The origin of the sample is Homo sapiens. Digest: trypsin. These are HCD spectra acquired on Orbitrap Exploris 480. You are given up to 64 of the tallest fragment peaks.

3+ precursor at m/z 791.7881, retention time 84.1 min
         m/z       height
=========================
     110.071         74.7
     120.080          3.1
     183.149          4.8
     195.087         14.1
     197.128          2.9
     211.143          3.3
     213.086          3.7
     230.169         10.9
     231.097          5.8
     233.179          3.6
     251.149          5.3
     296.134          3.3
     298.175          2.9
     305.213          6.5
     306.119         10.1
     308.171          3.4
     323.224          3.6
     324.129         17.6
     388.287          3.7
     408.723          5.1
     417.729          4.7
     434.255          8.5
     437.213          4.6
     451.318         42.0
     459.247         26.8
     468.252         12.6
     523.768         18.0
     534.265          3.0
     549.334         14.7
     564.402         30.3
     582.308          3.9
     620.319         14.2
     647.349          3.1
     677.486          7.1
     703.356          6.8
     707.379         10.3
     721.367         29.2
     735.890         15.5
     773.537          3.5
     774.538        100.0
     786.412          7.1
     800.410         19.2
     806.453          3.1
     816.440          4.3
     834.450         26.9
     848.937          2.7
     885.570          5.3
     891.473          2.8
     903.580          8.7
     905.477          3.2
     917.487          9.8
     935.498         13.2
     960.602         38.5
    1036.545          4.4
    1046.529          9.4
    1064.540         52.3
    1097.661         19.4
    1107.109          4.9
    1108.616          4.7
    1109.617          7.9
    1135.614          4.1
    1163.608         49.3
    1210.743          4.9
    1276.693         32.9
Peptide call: [TMTpro]-EGETITEVIHGEPIIK[TMTpro] 0.99
Modifications: a TMTpro tag on the N-terminus and a TMTpro tag on K16
Error: -1.0 ppm
Intensity explained: 84%
Bonds covered: 14 of 15
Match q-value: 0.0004
From protein: Periostin (POSTN, Q15063)
Order not fixed by the main ion series: G2-E3
Peak identities: H immonium at 110.071, PI-CO internal at 183.149, HG internal at 195.087, PI internal at 211.143, ET-H2O internal at 213.086, ET internal at 231.097, IH internal at 251.149, whole tag at 305.213, HGE-H2O internal at 306.119, IHG internal at 308.171, HGE internal at 324.129, b1 at 434.255, IHGE internal at 437.213, y1 at 451.318, y7^2 at 549.334, y2 at 564.402, b3 at 620.319, y3 at 677.486, b4-H2O at 703.356, b10^2 at 707.379, b4 at 721.367, b11^2 at 735.890, y4 at 774.538, b12^2 at 800.410, a5 at 806.453, b5-H2O at 816.440, b5 at 834.450, b13^2 at 848.937, y5-H2O at 885.570, y5 at 903.580, b14^2 at 905.477, b6-H2O at 917.487, b6 at 935.498, y6 at 960.602, a7 at 1036.545, b7-H2O at 1046.529, b7 at 1064.540, y7 at 1097.661, a8 at 1135.614, b8 at 1163.608, y8 at 1210.743, b9 at 1276.693